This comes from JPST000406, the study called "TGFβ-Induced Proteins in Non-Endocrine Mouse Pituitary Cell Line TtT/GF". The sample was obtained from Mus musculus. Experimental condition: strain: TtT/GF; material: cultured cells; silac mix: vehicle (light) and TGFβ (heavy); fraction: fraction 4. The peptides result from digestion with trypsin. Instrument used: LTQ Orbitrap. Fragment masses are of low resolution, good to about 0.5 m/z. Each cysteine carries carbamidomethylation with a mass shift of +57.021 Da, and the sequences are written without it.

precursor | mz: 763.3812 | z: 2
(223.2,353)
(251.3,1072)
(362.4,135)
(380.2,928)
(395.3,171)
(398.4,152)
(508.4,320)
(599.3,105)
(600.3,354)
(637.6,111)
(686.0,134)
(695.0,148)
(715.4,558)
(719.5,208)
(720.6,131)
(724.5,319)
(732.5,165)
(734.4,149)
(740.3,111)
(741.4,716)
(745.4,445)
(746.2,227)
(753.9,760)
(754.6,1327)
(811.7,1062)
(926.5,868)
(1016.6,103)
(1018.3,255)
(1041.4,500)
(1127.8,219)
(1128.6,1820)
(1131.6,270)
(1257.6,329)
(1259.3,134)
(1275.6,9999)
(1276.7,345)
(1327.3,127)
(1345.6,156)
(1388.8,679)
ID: HIFSDDSSELTIR(+6.02) - 99%
Modified residues: a heavy SILAC label on R13; Molecular formula: C59[13C]6H102N18O24; Monoisotopic mass: 1524.7516 Da; Precursor error: -2.4 ppm; Share of listed intensity explained: 84%; Protein's organism: Mus musculus; Precursor neutral mass: 1524.748 Da; Order not shown by the fragments: S8-E9, T11-I12
Peaks accounted for: 1275.6 y11 | 1128.6 y10 | 754.6 parent-H2O++ | 251.3 b2 | 811.7 y7 | 380.2 b3-H2O | 926.5 y8 | 1388.8 y12 | 715.4 b6 | 1041.4 y9 | 600.3 b5 | 223.2 a2 | 1276.7 y11 iso1 | 1257.6 y11-H2O | 508.4 y4 | 724.5 y6 | 1131.6 b10 | 1018.3 b9 | 395.3 y3 | 1345.6 b12